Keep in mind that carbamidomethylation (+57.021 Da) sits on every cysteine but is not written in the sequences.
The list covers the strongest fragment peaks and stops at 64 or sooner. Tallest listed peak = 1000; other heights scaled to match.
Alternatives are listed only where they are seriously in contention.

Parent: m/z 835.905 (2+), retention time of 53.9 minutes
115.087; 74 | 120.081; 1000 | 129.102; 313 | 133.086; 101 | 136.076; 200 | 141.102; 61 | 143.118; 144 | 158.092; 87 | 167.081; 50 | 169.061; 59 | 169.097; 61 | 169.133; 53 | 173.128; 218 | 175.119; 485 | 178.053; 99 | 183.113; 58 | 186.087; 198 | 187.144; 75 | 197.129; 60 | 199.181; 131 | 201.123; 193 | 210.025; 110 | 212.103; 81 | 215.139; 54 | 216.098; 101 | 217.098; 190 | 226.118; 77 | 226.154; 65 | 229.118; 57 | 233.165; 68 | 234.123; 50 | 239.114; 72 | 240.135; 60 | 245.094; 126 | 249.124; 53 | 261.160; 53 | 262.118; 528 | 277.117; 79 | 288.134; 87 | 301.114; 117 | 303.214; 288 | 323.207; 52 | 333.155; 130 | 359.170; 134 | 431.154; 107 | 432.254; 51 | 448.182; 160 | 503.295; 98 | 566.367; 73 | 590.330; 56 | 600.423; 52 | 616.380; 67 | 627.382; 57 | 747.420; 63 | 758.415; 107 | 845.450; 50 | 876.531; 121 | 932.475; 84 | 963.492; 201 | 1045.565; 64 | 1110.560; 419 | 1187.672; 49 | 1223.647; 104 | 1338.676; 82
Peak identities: y1 +R at 175.119 | y2 +K at 303.214 | y3 +E at 432.254 | y4 +A at 503.295 | y5 +L at 616.380 | y6 +M at 747.420 | y8 +ES at 963.492 | y9 +F at 1110.560 | y10 +I at 1223.647 | y11 +D at 1338.676 | b2 +FN at 262.118 | b3 +A at 333.155 | b4 +D at 448.182 | y1-NH3 at 158.092 | b2-NH3 at 245.094 | b4-NH3 at 431.154 | a2 at 234.123 | internal NA at 186.087 | internal DI-CO at 201.123 | internal DI at 229.118 | internal IF-CO at 233.165 | internal FE-CO at 249.124 | internal IF at 261.160 | internal FE at 277.117 | internal NAD at 301.114 | imm F at 120.081
Best candidate: FNADIFESMLAEKR (good)
Modifications: none
Explained intensity: 58%
Bond coverage: 11 of 13
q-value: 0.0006
Protein match: 60S ribosomal protein L10 (XELAEV_18038083mg, A0A974H6K2)
Neutral mass: 1669.795 Da
Stretches of unproven order: F1-N2, E7-S8

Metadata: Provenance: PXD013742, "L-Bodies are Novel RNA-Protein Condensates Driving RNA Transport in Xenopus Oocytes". The origin of the sample is Xenopus laevis. The sample: material: oocyte lysate, cross-linked, size-exclusion void-volume fractions; time: stage II oocyte. Protein cleavage by trypsin. The instrument in this experiment was Q Exactive.